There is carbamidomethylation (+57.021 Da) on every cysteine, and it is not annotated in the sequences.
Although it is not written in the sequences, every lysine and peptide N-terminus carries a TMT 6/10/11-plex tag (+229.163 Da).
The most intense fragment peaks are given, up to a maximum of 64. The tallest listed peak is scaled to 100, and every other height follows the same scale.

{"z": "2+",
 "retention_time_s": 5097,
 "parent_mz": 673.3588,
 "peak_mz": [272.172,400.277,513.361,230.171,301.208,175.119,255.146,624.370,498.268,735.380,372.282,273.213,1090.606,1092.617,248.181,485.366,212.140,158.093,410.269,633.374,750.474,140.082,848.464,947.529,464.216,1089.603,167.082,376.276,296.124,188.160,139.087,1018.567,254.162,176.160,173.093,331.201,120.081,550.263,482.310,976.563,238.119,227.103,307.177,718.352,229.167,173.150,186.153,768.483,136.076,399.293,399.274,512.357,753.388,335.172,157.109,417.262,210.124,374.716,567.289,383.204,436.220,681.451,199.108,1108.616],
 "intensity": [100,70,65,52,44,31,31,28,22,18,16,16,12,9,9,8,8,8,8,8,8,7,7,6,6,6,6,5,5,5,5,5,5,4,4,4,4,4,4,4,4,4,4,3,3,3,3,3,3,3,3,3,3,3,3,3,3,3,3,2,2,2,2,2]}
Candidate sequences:
1. AVLPAS[Phospho]PEPR, probability 0.99
Mods: phosphorylation on S6
Calculated mass: 1344.7006 Da
Error: +1.8 ppm
Explained intensity: 74%
Cleavages seen: 7 of 9
From protein: Chromosome alignment-maintaining phosphoprotein 1 (Champ1, Q8K327)
Position in protein: 527-536
Residues whose order the peaks leave open: P4-A5, P7-E8
Fragment assignments:
157.11	y1-H2O
158.09	y1-NH3
175.12	y1
199.11	int PE-CO
227.10	int PE
230.17	intact tag
254.16	y2-H2O
255.15	y2-NH3
272.17	y2
273.21	a1
301.21	b1
372.28	a2
383.20	y3-H2O
400.28	b2
485.37	a3
498.27	y4
513.36	b3
567.29	y5-H3PO4
624.37	p-H3PO4++
681.45	b5
735.38	y7-H3PO4
750.47	b6-H3PO4
947.53	y9-H3PO4
976.56	b8-H3PO4

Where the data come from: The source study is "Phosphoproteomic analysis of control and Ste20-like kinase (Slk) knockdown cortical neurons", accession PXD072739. Species sampled: Mus musculus. Experimental condition: material: cultured cortical neurons; time: 14-15 days in vitro; medium: Basal Medium Eagle with B-27, FBS, glucose, L-glutamine; extract: phosphopeptide enrichment; mixed conditions: control vector (channels 126-128C) and Slk knockdown shRNA (channels 129N-131). Digestion: trypsin. MS instrument: Q Exactive | fragmentation: HCD.